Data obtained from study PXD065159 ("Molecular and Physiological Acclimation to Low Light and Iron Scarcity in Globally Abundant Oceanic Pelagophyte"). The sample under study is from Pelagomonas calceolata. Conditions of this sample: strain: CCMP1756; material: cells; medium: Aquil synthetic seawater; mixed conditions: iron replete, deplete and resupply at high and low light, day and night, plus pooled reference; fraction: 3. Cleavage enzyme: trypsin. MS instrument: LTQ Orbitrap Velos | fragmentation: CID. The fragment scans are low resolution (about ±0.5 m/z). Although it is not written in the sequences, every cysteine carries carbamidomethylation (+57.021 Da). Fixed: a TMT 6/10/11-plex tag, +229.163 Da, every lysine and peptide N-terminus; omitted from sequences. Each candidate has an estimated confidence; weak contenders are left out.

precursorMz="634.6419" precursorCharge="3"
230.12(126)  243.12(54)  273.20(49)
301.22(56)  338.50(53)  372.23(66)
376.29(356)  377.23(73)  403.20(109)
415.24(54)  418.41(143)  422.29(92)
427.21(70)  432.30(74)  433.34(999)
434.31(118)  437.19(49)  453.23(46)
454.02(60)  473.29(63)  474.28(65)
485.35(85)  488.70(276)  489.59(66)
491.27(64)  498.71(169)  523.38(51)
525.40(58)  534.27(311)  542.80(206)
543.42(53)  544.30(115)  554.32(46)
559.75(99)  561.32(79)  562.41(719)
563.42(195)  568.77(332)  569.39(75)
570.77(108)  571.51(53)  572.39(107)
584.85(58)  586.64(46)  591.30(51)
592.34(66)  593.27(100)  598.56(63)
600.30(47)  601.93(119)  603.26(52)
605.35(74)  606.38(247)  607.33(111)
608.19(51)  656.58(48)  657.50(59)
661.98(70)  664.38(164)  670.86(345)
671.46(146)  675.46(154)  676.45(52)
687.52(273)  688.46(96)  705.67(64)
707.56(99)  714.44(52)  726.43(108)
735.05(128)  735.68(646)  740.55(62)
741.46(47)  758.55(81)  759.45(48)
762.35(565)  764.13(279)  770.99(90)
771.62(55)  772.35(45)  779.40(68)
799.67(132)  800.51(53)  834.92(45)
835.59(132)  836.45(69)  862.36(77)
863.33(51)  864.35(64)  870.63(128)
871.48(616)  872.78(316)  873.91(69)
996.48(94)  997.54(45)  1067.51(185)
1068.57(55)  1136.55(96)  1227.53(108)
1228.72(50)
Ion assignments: 376.29 y1, 377.23 y1 13C, 418.41 y5++ or a2, 433.34 y2, 434.31 y2 13C, 498.71 b7++, 544.30 y3-H2O, 562.41 y3, 563.42 y3 13C, 593.27 b3, 657.50 y4-H2O, 664.38 b4, 670.86 b10++, 675.46 y4, 676.45 y4 13C, 726.43 b11-H2O++, 735.68 b11++, 764.13 b12++, 779.40 b5, 835.59 y5, 996.48 b7, 997.54 b7 13C, 1067.51 b8, 1068.57 b8 13C, 1227.53 b9, 1228.72 b9 13C
Likeliest peptide: SEFADGCACLEGK
Assignment confidence: 99%
Other possibilities: none in contention
Mods: only the fixed ones
Formula: C74[13C]8H130N18[15N]2O27S2
Calculated monoisotopic mass: 1900.9065 Da
Mass error: -1.4 ppm
Share of listed intensity explained: 41%
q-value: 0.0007
Neutral mass: 1900.904 Da
Residues whose order the peaks leave open: S1-F3, G6-C7